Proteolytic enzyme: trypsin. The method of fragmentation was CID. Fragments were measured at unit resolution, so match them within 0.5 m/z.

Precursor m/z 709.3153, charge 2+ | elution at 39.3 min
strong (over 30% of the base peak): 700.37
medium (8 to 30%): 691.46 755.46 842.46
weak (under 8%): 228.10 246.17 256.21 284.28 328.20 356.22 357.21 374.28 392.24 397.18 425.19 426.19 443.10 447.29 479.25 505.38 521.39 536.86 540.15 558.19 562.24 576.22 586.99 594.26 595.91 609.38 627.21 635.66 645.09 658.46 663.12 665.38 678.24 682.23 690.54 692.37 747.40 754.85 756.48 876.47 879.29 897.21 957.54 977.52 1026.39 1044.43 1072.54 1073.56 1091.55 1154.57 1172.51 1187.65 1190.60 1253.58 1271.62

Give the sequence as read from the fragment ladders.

Precursor neutral mass is 1416.616 Da (m/z 709.3153, charge state 2+).

With water plus a proton (19.018) as the starting point, the y ladder from the C-terminus reads:
y ion 374.28: +355.26 = an unread stretch
y ion 521.39: +147.11 = F
y ion 658.46: +137.07 = H
y ion 755.46: +97.00 = P
y ion 842.46: +87.00 = S
y ion 957.54: +115.08 = D
y ion 1187.65: +230.11 = perhaps D + D, or E + T, or M + V (order unknown)
Whole peptide (MH+) minus the last y ion: 229.97 = perhaps D + D, or E + T, or M + V (order unknown)

b ladder as read from the N-terminus, with a proton (1.007) as the base:
b ion 1044.43: +1043.42 = an unread stretch
b ion 1172.51: +128.08 = K/Q
From the final b ion to the whole peptide (MH+ minus water): 227.10 = perhaps A + R, or K/Q + V, or L/I + N (order unknown)

These steps get as far as (229.97 Da)(230.11 Da)DSPHF(K/Q)(227.10 Da), leaving the gaps open.

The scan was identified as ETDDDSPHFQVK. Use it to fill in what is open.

The gap of 229.97 is ET, calculated 230.090.
The gap of 230.11 is DD, calculated 230.054.
The gap of 227.10 is VK, calculated 227.163.
Total: 1416.616 Da calculated, 1416.616 Da from the precursor.

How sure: confident, 99%
What each peak is:
- 374.28: y3
- 479.25: y8++
- 521.39: y4
- 536.86: y9++
- 558.19: b5-H2O
- 594.26: y10++
- 658.46: y5
- 700.37: precursor-H2O++
- 755.46: y6
- 756.48: y6 13C
- 842.46: y7
- 879.29: b8-H2O
- 957.54: y8
- 1026.39: b9-H2O
- 1044.43: b9
- 1154.57: b10-H2O
- 1172.51: b10
- 1187.65: y10
- 1253.58: b11-H2O